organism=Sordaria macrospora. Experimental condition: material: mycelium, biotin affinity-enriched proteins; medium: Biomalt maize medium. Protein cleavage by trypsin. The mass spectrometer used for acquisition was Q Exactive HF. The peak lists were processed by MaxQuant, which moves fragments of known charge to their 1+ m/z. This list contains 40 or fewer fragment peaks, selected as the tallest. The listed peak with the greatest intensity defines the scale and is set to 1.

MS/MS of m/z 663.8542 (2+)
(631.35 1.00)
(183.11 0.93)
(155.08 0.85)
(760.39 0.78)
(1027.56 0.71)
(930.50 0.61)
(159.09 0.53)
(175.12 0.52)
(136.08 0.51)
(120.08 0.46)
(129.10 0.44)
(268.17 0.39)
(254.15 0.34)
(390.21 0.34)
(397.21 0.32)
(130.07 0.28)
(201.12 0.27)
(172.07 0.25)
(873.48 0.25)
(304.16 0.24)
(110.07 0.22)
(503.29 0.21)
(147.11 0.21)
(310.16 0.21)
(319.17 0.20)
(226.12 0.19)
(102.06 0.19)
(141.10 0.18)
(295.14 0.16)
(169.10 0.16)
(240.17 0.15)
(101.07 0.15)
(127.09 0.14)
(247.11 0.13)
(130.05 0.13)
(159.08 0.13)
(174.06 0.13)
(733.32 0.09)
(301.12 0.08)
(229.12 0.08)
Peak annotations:
175.12 → y1+
319.17 → y3+
390.21 → y4+
503.29 → y5+
631.35 → y7+
760.39 → y8+
873.48 → y9+
930.50 → y10+
1027.56 → y11+
229.12 → b2+
397.21 → b4+
201.12 → a2+
127.09 → internal-PG-CO
141.10 → internal-AP-CO
155.08 → internal-PG
159.08 → internal-SA
169.10 → internal-AP
226.12 → internal-APG
268.17 → internal-PGL
102.06 → imm(E)
Call: [Formyl]-ISAPGLEGAIAGSR - low, 55%; IS[Formyl]APGLEGAIAGSR - very low, 10%
Same sequence; the site is what is uncertain.
Measured neutral mass: 1325.694 Da